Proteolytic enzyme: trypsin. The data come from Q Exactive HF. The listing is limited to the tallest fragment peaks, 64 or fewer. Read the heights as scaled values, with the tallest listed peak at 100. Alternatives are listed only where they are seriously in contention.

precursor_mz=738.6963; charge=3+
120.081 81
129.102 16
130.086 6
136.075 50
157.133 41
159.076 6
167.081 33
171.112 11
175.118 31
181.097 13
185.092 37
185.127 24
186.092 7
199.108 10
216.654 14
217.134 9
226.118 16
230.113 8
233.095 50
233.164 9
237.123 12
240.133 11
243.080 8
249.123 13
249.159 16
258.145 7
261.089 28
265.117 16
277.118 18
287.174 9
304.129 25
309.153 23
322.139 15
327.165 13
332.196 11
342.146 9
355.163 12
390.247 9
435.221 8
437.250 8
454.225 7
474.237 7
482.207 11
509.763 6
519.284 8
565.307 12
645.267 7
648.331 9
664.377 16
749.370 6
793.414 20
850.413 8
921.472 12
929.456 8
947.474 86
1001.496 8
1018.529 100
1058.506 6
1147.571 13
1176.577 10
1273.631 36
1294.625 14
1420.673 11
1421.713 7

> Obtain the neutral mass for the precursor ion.
2213.067 Da, found by subtracting 1.00728 from the m/z and multiplying the difference by 3.

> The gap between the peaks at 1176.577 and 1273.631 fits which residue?
It works out to 97.054, which fits proline (P) (residue mass 97.053).

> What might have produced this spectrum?
1. EMVGTYIFPTQPTTEESKR (99%)

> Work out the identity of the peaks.
* 120.08 = imm(F)
* 136.08 = imm(Y)
* 175.12 = y_1
* 233.10 = a_2
* 240.13 = internal-VGT-H2O
* 243.08 = b_2-H2O
* 258.15 = internal-VGT
* 261.09 = b_2
* 304.13 = internal-GTY-H2O
* 309.15 = internal-PTQ-H2O
* 322.14 = internal-GTY
* 327.17 = internal-PTQ
* 342.15 = b_3-H2O
* 390.25 = y_3
* 435.22 = internal-GTYI
* 474.24 = y_8++
* 519.28 = y_4
* 645.27 = internal-PTTEES
* 648.33 = y_5
* 749.37 = y_6
* 850.41 = y_7
* 929.46 = y_8-H2O
* 947.47 = y_8
* 1058.51 = y_9-NH3
* 1176.58 = y_10
* 1273.63 = y_11

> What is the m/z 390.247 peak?
m/z 390.247 corresponds to y_3, i.e. the last 3 residues (SKR), charge 1+.

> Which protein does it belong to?
Ubiquitin 3 binding protein But2 C-terminal domain-containing protein (ALT_2739, A0AAN4PFT5, Aspergillus lentulus), residues 130 to 148.

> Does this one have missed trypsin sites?
missed=1; after K18.